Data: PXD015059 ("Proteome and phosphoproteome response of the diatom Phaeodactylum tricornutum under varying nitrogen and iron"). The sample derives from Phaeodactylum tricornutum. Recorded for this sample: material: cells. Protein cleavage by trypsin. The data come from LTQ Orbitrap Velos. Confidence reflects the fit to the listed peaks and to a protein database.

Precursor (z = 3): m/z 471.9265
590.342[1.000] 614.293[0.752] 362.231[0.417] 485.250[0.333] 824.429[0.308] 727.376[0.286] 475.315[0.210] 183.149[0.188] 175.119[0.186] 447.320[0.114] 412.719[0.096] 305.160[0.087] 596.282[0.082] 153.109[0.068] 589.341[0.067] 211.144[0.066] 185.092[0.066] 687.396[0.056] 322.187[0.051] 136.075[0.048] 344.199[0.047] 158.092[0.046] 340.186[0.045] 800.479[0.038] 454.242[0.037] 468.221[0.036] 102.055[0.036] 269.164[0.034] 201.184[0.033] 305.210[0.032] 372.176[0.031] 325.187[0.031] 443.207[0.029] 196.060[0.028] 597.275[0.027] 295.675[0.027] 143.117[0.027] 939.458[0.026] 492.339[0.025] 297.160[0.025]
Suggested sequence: [iTRAQ8plex]-GLDPLEYFR (very strong)
PTMs: an iTRAQ 8-plex tag on the N-terminus
Chemical formula: C59[13C]7H100N15[15N]O18
Calculated monoisotopic mass: 1412.7607 Da
Mass error: -2.1 ppm
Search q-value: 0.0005
Protein match: Uncharacterized protein (PHATRDRAFT_46281, B7G0P6)
Position in protein: 311-319
Order not fixed by the main ion series: none
Interpreted peaks:
590.342[1.000](b(3)) 614.293[0.752](y(4)) 362.231[0.417](b(1)) 485.250[0.333](y(3)) 824.429[0.308](y(6)) 727.376[0.286](y(5)) 475.315[0.210](b(2)) 183.149[0.188](int(PL-CO)) 175.119[0.186](y(1)) 447.320[0.114](a(2)) 412.719[0.096](y(6)^2) 305.160[0.087](y(2)-NH3) 596.282[0.082](y(4)-H2O) 153.109[0.068](unassigned) 589.341[0.067](unassigned) 211.144[0.066](int(PL)) 185.092[0.066](unassigned) 687.396[0.056](b(4)) 322.187[0.051](y(2)) 136.075[0.048](immonium Y) 344.199[0.047](unassigned) 158.092[0.046](y(1)-NH3) 340.186[0.045](int(PLE)) 800.479[0.038](b(5)) 454.242[0.037](unassigned) 468.221[0.036](y(3)-NH3) 102.055[0.036](immonium E) 269.164[0.034](unassigned) 201.184[0.033](unassigned) 305.210[0.032](tag ion) 372.176[0.031](unassigned) 325.187[0.031](unassigned) 443.207[0.029](unassigned) 196.060[0.028](unassigned) 597.275[0.027](unassigned) 295.675[0.027](unassigned) 143.117[0.027](unassigned) 939.458[0.026](y(7)) 492.339[0.025](unassigned) 297.160[0.025](unassigned)